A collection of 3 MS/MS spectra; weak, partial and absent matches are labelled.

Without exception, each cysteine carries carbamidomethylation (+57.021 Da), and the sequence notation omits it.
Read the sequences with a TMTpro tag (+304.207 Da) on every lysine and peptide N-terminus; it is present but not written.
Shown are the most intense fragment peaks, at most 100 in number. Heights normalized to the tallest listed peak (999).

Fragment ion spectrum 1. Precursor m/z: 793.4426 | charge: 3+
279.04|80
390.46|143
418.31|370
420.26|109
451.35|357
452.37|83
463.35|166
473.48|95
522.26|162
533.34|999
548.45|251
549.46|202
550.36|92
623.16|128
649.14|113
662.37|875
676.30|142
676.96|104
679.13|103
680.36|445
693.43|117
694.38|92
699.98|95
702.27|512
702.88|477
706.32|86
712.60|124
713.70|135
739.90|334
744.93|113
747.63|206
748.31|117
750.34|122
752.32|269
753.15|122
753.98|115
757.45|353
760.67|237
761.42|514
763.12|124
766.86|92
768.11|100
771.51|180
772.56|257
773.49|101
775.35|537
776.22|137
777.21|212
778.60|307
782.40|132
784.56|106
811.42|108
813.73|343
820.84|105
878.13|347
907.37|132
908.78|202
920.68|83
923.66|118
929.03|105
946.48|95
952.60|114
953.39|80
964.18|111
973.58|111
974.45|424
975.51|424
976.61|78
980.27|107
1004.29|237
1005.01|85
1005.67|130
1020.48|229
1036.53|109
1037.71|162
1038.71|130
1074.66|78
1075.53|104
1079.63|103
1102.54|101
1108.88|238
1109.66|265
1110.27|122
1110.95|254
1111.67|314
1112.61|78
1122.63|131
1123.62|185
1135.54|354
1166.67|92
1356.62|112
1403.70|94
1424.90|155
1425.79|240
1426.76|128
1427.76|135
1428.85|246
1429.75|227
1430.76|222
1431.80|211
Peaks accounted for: 420.26 b1 | 451.35 y1 | 452.37 y1 isotope | 522.26 y2 | 702.27 y10++ | 706.32 b3 | 752.32 y4 | 753.15 y4 isotope | 757.45 b11++ | 813.73 b12++ | 929.03 b14++ | 952.60 y6 | 975.51 b6 | 976.61 b6 isotope | 980.27 y15++ | 1403.70 y10
Sequence: DR(+0.98)EVGIPPEQSLETAK (confidence 80%) or DREVGIPPEQ(+0.98)SLETAK (confidence 10%)
Protein's organism: Mus musculus

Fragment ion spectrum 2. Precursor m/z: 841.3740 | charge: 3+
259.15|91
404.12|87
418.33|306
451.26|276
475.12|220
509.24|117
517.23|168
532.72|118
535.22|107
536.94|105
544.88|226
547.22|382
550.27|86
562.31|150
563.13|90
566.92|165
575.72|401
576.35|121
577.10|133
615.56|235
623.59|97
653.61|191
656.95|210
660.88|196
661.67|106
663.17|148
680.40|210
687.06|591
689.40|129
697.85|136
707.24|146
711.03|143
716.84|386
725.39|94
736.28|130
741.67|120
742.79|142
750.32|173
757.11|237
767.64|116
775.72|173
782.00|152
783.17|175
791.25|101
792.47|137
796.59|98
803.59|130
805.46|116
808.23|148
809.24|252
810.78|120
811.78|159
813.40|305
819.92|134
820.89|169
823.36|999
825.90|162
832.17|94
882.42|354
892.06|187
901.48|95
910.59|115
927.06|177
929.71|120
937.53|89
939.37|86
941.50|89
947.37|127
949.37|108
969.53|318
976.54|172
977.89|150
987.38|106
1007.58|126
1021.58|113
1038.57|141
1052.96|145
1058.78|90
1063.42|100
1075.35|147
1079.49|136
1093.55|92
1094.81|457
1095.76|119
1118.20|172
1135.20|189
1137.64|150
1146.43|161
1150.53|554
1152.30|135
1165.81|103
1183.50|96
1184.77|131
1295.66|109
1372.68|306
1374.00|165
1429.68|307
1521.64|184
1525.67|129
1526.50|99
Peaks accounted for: 509.24 y5 | 547.22 y13++ | 550.27 b2 | 575.72 y14++ | 687.06 b11++ | 742.79 y17++ | 750.32 y9-NH3 | 792.47 b14++ | 820.89 b15++ | 882.42 y10 | 939.37 y11 | 1007.58 b20++ | 1038.57 b8 | 1093.55 y13 | 1150.53 y14 | 1372.68 b11 | 1429.68 b12
Sequence: NMGGPYGGGNYGPGGS(+27.99)GGSGGYGGR (confidence 85%)
Formula: C99[13C]7H153N31[15N]2O37S; Mass error: +0.0 ppm; Share of listed intensity explained: 23%; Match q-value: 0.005; Protein's organism: Mus musculus

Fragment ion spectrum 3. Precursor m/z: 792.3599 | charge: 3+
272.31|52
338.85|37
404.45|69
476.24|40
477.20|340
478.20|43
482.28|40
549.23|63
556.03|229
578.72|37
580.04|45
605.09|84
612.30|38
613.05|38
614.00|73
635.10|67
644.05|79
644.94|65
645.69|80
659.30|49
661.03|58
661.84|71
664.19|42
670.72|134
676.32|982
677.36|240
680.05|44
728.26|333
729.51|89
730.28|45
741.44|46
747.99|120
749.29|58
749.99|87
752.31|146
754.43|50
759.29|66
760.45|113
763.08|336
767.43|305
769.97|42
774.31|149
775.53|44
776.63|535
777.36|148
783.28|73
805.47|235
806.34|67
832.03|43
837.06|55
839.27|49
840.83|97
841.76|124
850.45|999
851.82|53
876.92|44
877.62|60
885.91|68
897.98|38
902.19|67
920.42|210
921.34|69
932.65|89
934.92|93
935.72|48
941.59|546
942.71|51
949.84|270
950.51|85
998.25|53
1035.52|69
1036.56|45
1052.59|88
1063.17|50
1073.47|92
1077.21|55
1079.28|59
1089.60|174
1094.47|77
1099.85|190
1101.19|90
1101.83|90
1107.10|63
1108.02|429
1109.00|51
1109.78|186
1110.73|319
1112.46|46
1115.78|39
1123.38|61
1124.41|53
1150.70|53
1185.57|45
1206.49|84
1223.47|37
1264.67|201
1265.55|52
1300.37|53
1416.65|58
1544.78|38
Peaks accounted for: 477.20 b2 | 478.20 b2 isotope | 482.28 y4 | 659.30 y6-NH3 | 670.72 b11++ | 676.32 y6 | 677.36 y6 isotope | 728.26 b12++ | 759.29 b5 | 776.63 b13-H2O++ | 805.47 y7 | 806.34 y7 isotope | 841.76 b14-H2O++ or b14-NH3++ | 850.45 b14++ | 885.91 y17++ | 920.42 y8 | 921.34 y8 isotope | 949.84 y18++ | 1035.52 y9 | 1036.56 y9 isotope | 1052.59 b18++ | 1089.60 b9 | 1101.19 b19++
Sequence: GDQPGASGDNDDDEPPPLPR plus a sodium ion in place of a proton (+21.982 Da), site not determined (confidence 90%)
Protein's organism: Mus musculus

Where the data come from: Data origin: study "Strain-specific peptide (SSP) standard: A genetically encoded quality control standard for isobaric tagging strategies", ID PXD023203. Species sampled: Mus musculus. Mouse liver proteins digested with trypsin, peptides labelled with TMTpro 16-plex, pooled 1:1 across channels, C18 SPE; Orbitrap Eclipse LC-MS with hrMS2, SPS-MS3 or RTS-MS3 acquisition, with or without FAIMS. Digest: trypsin. The spectra come from Orbitrap Eclipse, and fragmentation was by CID. MS2 resolution: low (0.5 m/z tolerance).